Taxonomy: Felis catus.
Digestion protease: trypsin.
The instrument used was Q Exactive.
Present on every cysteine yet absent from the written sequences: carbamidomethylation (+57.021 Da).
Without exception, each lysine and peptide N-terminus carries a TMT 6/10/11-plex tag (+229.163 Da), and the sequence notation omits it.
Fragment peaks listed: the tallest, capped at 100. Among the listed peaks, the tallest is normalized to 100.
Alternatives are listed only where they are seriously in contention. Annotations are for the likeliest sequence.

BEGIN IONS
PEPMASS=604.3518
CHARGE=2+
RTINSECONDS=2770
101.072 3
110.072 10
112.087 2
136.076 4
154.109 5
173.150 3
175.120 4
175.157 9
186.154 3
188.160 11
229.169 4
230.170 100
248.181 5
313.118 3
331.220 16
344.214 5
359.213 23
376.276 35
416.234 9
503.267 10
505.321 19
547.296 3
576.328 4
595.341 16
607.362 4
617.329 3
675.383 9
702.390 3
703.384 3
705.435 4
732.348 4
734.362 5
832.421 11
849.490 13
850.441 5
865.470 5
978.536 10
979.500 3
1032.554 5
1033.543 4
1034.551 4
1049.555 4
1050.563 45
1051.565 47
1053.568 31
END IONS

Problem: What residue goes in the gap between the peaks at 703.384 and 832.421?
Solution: A difference of 129.037 is observed; it matches glutamate (E), residue mass 129.043.

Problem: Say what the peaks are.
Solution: whole tag = 230.170; y(1) = 376.276; b(1) = 359.213; y(2) = 505.321; prec-H2O++ = 595.341; a(1) = 331.220; y(6) = 849.490; b(6) = 832.421; b(3) = 503.267; b(2) = 416.234; y(4)-H2O++ = 344.214; y(4) = 705.435; b(5) = 703.384

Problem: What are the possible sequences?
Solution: EGSTVEK
Reliability: fairly confident, 95%

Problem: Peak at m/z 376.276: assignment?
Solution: m/z 376.276 represents y(1), namely the last residue (K), charge 1+.

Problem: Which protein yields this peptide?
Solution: Ig-like domain-containing protein (A0ABI8AFD9), residues 198 to 204 (other genes whose proteins hold it: 22).

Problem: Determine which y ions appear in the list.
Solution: y1, y2, y4 and y6.

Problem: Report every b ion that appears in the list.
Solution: b1, b2, b3, b5 and b6.